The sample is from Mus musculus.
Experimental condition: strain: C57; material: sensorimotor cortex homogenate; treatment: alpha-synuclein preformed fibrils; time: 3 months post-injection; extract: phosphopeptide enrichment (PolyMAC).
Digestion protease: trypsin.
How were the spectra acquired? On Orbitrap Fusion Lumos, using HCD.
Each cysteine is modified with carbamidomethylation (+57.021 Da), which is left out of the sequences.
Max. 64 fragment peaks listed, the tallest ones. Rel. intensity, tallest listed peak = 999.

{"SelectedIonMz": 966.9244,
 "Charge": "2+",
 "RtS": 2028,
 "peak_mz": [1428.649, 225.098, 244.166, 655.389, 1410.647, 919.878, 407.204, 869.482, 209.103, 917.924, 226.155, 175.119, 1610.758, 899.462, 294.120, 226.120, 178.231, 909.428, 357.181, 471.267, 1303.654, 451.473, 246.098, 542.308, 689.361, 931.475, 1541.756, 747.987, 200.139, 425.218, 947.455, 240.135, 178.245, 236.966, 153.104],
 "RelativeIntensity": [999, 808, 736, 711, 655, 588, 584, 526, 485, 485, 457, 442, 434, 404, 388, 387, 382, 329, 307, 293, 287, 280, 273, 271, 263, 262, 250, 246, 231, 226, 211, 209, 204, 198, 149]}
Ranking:
  HSSLPTES[+79.9663]DEDIAPAQR | tentative
  HSSLPT[+79.9663]ESDEDIAPAQR | doubtful
  HSS[+79.9663]LPTESDEDIAPAQR | doubtful
These differ only in where the modification sits.
Protein: AP-3 complex subunit delta-1 (Ap3d1, O54774); Taxon: Mus musculus
Peak labels under the best match: 175.12 -> y1; 471.27 -> y4; 542.31 -> y5; 655.39 -> y6; 899.46 -> y8; 225.10 -> b2; 425.22 -> b4; 1410.65 -> y13-H3PO4; 1610.76 -> y15-H3PO4; 294.12 -> b3-H2O; 407.20 -> b4-H2O; 917.92 -> p-H3PO4^2+; 240.14 -> int. APA